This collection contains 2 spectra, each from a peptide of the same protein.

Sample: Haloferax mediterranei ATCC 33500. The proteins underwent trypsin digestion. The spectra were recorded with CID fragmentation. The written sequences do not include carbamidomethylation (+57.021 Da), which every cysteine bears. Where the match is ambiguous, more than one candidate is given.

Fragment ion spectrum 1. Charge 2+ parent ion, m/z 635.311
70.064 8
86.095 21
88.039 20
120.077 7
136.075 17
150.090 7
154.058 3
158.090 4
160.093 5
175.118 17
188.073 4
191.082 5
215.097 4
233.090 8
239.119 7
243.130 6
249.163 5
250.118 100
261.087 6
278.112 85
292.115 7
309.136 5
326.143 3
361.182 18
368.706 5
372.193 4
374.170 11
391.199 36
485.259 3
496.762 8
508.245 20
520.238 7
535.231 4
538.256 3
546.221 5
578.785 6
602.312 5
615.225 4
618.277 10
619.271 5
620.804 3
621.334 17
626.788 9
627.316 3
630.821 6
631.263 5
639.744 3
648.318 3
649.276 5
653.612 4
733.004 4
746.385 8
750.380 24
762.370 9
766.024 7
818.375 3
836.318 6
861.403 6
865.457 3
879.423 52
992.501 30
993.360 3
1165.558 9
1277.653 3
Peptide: NYLEELFGER 99%
Peak annotations: y1 (175.12), y3 (361.18), y4 (508.25), y5 (621.33), y6 (750.38), y7 (879.42), y8 (992.50), y8 2+ (496.76), b2 (278.11), b3 (391.20), b4 (520.24), b5 (649.28), b6 (762.37), y1-NH3 (158.09), y7-H2O (861.40), b2-NH3 (261.09), b3-NH3 (374.17), b5-H2O (631.26), a2 (250.12), precursor-NH3 2+ (626.79), internal LEEL (485.26), imm L/I (86.10), imm Y (136.08)

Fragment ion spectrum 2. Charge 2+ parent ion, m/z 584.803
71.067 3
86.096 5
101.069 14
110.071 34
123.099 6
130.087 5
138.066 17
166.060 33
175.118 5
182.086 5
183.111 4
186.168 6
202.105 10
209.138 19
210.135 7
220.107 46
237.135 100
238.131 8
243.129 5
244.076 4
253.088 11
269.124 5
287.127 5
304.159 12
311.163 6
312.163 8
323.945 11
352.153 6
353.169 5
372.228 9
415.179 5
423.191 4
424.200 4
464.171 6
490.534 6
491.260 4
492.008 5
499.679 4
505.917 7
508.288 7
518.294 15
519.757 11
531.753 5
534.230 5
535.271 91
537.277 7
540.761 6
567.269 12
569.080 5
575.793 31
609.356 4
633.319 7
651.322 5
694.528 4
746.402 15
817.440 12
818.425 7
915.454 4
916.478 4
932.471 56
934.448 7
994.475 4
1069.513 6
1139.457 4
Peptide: VHDALDTIER 99%
Peak annotations: y1 (175.12), y2 (304.16), y4 (518.29), y5 (633.32), y6 (746.40), y7 (817.44), y8 (932.47), y9 (1069.51), y9 2+ (535.27), b2 (237.14), b4 (423.19), b6 (651.32), b9 (994.48), y8-NH3 (915.45), a2 (209.14), precursor-H2O 2+ (575.79), internal DALD (415.18), imm L/I (86.10), imm H (110.07)

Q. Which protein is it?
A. Respiratory nitrate reductase subunit beta (narH, I3R9M8).

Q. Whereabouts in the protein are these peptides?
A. NYLEELFGER (299-308), VHDALDTIER (309-318).

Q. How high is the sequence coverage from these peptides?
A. A total of 20 of 352 residues (6%).